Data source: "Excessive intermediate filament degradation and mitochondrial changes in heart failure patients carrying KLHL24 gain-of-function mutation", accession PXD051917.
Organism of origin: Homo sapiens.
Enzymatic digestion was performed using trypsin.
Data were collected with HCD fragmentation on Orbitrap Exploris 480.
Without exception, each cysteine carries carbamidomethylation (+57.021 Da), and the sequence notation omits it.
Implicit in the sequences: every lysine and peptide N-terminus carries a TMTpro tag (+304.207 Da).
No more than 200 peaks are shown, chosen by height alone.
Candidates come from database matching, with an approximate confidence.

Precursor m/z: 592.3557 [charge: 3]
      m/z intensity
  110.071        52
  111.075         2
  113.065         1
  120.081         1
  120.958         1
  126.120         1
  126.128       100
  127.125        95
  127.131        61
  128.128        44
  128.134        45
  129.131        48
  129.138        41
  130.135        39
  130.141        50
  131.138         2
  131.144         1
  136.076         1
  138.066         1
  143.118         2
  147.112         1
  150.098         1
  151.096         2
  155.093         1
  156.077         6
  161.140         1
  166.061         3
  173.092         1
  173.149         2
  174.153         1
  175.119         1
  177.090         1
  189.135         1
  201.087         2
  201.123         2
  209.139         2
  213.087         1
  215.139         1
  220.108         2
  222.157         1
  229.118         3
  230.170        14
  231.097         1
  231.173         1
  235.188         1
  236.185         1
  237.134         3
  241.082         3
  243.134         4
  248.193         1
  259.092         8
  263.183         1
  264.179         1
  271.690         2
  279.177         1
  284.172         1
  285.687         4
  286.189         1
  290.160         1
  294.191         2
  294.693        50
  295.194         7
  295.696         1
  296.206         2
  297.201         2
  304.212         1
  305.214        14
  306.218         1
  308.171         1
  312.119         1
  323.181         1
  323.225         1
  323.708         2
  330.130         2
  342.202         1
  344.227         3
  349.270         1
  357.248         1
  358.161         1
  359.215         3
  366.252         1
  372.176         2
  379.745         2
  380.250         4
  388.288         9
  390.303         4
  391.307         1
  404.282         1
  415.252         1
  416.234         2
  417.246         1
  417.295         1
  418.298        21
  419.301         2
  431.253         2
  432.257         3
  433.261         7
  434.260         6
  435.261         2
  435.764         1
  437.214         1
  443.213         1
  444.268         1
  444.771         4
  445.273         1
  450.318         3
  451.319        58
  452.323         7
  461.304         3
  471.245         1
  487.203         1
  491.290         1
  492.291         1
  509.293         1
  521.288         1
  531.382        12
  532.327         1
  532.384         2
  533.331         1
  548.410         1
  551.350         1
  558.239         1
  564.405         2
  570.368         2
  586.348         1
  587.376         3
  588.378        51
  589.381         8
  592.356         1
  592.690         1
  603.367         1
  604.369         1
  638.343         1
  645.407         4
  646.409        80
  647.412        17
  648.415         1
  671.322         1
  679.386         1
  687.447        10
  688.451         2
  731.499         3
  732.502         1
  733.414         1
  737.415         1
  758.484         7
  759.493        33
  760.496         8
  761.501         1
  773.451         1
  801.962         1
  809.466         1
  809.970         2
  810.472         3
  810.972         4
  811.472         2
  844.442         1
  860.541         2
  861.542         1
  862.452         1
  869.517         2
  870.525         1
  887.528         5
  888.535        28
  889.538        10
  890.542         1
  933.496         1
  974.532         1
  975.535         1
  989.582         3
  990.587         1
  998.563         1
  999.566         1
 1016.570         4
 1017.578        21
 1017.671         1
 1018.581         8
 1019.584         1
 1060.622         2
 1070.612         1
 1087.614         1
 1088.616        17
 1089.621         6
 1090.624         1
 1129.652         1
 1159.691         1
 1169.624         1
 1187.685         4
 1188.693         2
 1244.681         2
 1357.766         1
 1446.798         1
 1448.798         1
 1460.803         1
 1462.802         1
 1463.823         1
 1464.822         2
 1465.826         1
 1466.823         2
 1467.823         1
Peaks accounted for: 451.319 (y(1) +K); 588.378 (y(2) +H); 294.693 (y(2)(2+)); 687.447 (y(3) +V); 344.227 (y(3)(2+)); 758.484 (y(4) +A); 379.745 (y(4)(2+)); 887.528 (y(5) +E); 444.268 (y(5)(2+)); 1016.570 (y(6) +E); 1129.652 (y(7) +I); 1244.681 (y(8) +D); 1357.766 (y(9) +L); 679.386 (y(9)(2+)); 418.298 (b(1) +L); 531.382 (b(2) +L); 646.409 (b(3) +D); 759.493 (b(4) +I); 888.535 (b(5) +E); 1017.578 (b(6) +E); 1088.616 (b(7) +A); 1187.685 (b(8) +V); 570.368 (y(2)-18); 869.517 (y(5)-18); 998.563 (y(6)-18); 999.566 (b(6)-18); 1070.612 (b(7)-18); 390.303 (a(1)); 731.499 (a(4)); 860.541 (a(5)); 989.582 (a(6)); 1060.622 (a(7)); 1159.691 (a(8)); 586.348 (parent-18(3+)); 592.356 (parent(3+)); 173.092 (int(EA-28)); 201.087 (int(EA)); 201.123 (int(LD-28)); 209.139 (int(VH-28)); 215.139 (int(IE-28)); 229.118 (int(LD)); 231.097 (int(EE-28)); 237.134 (int(VH)); 241.082 (int(EE-18)); 243.134 (int(IE)); 259.092 (int(EE)); 308.171 (int(AVH)); 312.119 (int(EEA-18)); 330.130 (int(EEA)); 342.202 (int(LDI)); 358.161 (int(DIE)); 372.176 (int(IEE)); 437.214 (int(EAVH)); 443.213 (int(IEEA)); 471.245 (int(LDIE)); 487.203 (int(DIEE)); 110.071 (imm H); 305.214 (tag ion); 126.120 (reporter); 126.128 (reporter); 127.125 (reporter); 127.131 (reporter); 128.128 (reporter); 128.134 (reporter); 129.131 (reporter); 129.138 (reporter); 130.135 (reporter); 130.141 (reporter); 131.138 (reporter); 131.144 (reporter); 111.075 (imm H 13C); 295.194 (y(2)(2+) 13C); 295.696 (y(2)(2+) 13C2); 306.218 (tag ion 13C); 391.307 (a(1) 13C); 419.301 (b(1) 13C); 452.323 (y(1) 13C); 532.384 (b(2) 13C); 589.381 (y(2) 13C); 592.690 (parent(3+) 13C); 647.412 (b(3) 13C); 648.415 (b(3) 13C2); 688.451 (y(3) 13C); 732.502 (a(4) 13C); 760.496 (b(4) 13C); 761.501 (b(4) 13C2); 861.542 (a(5) 13C); 870.525 (y(5)-18 13C); 889.538 (b(5) 13C); 890.542 (b(5) 13C2); 990.587 (a(6) 13C); 1018.581 (b(6) 13C); 1019.584 (b(6) 13C2); 1089.621 (b(7) 13C); 1090.624 (b(7) 13C2); 1188.693 (b(8) 13C)
Candidate: LLDIEEAVHK
Match probability: 99%
Modified residues: only the fixed ones; Molecular formula: C68[13C]14H137N15[15N]4O23; Theoretical neutral mass: 1774.0486 Da; Backbone bonds with an ion: 9 of 9; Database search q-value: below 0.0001; From protein: Xin actin-binding repeat-containing protein 1 (XIRP1, Q702N8); Residues: 1547-1556; Organism: Homo sapiens; Measured neutral mass: 1774.045 Da; Order taken from the database: none